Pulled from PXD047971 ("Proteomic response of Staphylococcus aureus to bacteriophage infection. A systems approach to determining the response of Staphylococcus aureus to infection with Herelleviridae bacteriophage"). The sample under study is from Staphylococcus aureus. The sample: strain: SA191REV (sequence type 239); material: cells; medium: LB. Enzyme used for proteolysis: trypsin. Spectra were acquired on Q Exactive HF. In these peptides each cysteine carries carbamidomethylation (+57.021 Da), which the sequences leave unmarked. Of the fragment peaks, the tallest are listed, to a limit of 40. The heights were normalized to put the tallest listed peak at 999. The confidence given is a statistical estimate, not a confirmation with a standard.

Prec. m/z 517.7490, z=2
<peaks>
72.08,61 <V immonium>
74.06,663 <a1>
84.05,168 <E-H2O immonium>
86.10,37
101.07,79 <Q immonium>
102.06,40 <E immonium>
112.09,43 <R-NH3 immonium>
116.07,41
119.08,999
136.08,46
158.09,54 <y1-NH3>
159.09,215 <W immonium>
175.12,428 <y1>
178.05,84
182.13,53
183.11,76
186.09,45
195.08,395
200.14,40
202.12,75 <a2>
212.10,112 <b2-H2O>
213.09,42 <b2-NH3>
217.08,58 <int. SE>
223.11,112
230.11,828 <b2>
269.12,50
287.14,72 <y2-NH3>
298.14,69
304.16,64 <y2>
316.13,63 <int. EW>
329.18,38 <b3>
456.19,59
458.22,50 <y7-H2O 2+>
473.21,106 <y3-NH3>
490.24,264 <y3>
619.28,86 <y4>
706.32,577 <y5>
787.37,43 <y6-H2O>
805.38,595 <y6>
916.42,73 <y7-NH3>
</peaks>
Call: TQVSEWER, probability 99%
PTMs: none
Molecular formula: C44H67N13O16
Theoretical neutral mass: 1033.4829 Da
Mass error: +0.6 ppm
Share of listed intensity explained: 70%
Bonds covered: 6 of 7
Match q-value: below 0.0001